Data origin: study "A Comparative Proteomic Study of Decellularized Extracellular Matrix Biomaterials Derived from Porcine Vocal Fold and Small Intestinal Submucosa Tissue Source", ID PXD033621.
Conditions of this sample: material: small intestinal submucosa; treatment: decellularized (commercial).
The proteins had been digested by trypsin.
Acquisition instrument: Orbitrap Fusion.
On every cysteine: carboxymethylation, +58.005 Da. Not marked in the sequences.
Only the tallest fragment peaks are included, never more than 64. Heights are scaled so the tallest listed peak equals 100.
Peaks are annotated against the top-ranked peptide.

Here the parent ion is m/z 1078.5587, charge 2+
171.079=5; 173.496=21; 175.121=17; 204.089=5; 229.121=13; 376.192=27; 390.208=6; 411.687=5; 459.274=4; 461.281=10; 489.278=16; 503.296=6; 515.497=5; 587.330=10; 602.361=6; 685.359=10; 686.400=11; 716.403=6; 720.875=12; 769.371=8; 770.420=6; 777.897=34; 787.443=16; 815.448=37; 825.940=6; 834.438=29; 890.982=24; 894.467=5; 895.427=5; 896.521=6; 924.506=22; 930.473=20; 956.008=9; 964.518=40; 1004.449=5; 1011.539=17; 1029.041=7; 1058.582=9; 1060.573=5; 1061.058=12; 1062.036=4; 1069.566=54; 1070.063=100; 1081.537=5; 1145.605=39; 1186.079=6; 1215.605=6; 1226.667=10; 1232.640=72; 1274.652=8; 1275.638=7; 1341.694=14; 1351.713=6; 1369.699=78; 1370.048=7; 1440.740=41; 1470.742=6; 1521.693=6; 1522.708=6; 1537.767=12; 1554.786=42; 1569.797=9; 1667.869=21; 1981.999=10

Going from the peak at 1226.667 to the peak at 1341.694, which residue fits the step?
The gap comes to 115.027. The residue that fits is aspartate (D), residue mass 115.027.

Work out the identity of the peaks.
175.121: y(1), 459.274: y(4), 587.330: y(5), 686.400: y(6), 815.448: y(7), 930.473: y(8), 1058.582: y(9), 1145.605: y(10), 1232.640: y(11), 1369.699: y(12), 685.359: y(12)(2+), 1440.740: y(13), 720.875: y(13)(2+), 1554.786: y(14), 777.897: y(14)(2+), 1667.869: y(15), 834.438: y(15)(2+), 890.982: y(16)(2+), 964.518: y(17)(2+), 1029.041: y(18)(2+), 229.121: b(2), 376.192: b(3), 489.278: b(4), 602.361: b(5), 716.403: b(6), 787.443: b(7), 924.506: b(8), 1011.539: b(9), 1226.667: b(11), 1341.694: b(12), 1470.742: b(13), 1569.797: b(14), 1981.999: b(18), 1215.605: y(11)-17, 1537.767: y(14)-17, 769.371: y(14)-17(2+), 956.008: y(17)-17(2+), 770.420: b(7)-17, 1081.537: b(10)-17, 461.281: a(4), 1069.566: precursor-18(2+), 1070.063: precursor-17(2+), 390.208: internal-EFL, 503.296: internal-EFLL

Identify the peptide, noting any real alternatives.
VEFLLNAHSSKDEVQNAVR
How sure: almost certain, 99%